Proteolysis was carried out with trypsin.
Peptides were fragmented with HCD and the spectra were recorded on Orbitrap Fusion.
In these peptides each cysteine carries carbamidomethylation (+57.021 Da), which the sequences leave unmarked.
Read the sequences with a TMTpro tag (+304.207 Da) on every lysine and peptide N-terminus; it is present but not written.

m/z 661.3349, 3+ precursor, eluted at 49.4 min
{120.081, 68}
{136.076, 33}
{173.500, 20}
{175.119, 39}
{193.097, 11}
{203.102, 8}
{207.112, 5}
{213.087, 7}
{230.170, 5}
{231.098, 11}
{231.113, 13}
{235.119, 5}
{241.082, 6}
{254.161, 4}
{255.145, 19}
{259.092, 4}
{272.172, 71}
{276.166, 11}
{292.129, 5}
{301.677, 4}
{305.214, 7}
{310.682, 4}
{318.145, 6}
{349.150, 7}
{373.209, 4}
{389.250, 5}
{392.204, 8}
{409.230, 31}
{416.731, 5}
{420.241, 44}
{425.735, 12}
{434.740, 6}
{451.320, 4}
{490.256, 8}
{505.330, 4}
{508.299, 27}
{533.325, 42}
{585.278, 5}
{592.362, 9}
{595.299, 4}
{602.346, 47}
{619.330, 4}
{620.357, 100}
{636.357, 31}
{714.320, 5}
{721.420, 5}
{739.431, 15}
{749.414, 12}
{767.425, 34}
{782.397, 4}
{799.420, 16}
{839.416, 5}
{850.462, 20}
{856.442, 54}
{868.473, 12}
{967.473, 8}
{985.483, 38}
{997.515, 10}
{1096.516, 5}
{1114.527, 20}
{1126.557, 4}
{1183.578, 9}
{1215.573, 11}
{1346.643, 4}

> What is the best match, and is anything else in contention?
DLSFTEEGYQVHPR (secure, 99%)

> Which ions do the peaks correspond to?
Imm-F (120.081); Imm-Y (136.076); y1 (175.119); int(TE-CO) (203.102); int(TE-H2O) (213.087); int(TE) (231.098); int(HP) (235.119); int(EE-H2O) (241.082); y2-H2O (254.161); y2-NH3 (255.145); int(EE) (259.092); y2 (272.172); int(YQ) (292.129); whole tag (305.214); int(GYQ) (349.150); y3-NH3 (392.204); y3 (409.230); b1 (420.241); a2 (505.330); y4 (508.299); b2 (533.325); a3 (592.362); b3-H2O (602.346); y5-NH3 (619.330); b3 (620.357); y5 (636.357); a4 (739.431); b4-H2O (749.414); b4 (767.425); y6-NH3 (782.397); y6 (799.420); y7-NH3 (839.416); b5-H2O (850.462); y7 (856.442); b5 (868.473); y8-H2O (967.473); y8 (985.483); b6 (997.515); y9-H2O (1096.516); y9 (1114.527); b7 (1126.557); b8 (1183.578); y10 (1215.573); b9 (1346.643)

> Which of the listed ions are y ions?
y1, y2, y3, y4, y5, y6, y7, y8, y9 and y10.

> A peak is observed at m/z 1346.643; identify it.
Identity of m/z 1346.643: b9 - the first 9 residues (DLSFTEEGY), charge 1+.

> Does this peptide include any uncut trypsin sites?
No missed cleavages.